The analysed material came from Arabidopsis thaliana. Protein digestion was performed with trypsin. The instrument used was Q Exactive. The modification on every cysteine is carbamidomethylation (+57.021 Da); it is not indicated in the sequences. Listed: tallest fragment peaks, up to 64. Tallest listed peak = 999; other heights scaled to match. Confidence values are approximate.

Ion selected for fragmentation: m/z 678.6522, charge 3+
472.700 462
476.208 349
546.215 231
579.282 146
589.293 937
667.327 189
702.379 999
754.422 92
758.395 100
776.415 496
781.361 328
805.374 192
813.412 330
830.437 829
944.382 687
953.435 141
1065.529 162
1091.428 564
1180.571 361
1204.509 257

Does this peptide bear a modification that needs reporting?
Yes. The peptide carries the following: dioxidation on M8 and oxidation on M9.

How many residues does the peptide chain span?
Number of residues: 17.

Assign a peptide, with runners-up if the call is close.
AHPDVFNM(+31.99)M(+15.99)LQILEDGR (good, 90%)

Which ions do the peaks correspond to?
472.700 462 b8++
476.208 349 y4+
546.215 231 b9++
579.282 146 n/a
589.293 937 y5+
667.327 189 b6+
702.379 999 y6+
754.422 92 n/a
758.395 100 n/a
776.415 496 n/a
781.361 328 b7+
805.374 192 n/a
813.412 330 y7-NH3+
830.437 829 y7+
944.382 687 b8+
953.435 141 n/a
1065.529 162 n/a
1091.428 564 b9+
1180.571 361 n/a
1204.509 257 b10+

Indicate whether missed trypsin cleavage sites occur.
There are none.